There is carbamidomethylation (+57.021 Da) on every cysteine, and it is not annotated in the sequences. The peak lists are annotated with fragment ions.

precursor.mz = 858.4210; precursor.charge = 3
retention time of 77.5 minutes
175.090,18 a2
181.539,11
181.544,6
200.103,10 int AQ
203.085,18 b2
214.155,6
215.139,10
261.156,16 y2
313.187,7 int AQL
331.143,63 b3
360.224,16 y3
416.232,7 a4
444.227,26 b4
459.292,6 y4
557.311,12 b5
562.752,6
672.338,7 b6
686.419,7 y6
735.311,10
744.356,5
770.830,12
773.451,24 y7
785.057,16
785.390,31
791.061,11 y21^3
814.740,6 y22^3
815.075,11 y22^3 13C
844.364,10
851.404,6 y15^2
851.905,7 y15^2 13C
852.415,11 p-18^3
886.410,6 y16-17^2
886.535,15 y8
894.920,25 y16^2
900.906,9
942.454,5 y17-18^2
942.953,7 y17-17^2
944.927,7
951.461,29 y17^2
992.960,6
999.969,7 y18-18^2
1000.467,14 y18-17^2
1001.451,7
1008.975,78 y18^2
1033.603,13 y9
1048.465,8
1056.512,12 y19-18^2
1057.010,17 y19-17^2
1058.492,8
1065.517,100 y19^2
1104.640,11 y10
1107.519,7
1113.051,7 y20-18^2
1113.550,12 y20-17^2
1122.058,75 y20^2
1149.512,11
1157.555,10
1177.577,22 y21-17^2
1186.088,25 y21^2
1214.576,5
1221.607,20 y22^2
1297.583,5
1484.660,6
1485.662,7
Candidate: MAQLLDLSVDESEAFLSNLVVNK plus a calcium ion in place of two protons (+37.947 Da), site not determined [strong]
From protein: 26S proteasome non-ATPase regulatory subunit 12 (PSMD12, O00232)
Position in protein: 378-400
Species: Homo sapiens

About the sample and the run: Origin (species): Homo sapiens. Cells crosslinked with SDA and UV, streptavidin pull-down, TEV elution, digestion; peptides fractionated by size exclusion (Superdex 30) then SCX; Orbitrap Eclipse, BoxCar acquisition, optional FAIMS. Recorded for this sample: treatment: in situ SDA crosslinking with UV; fraction: SEC fraction 5. enzyme=trypsin. Acquired on Orbitrap Eclipse.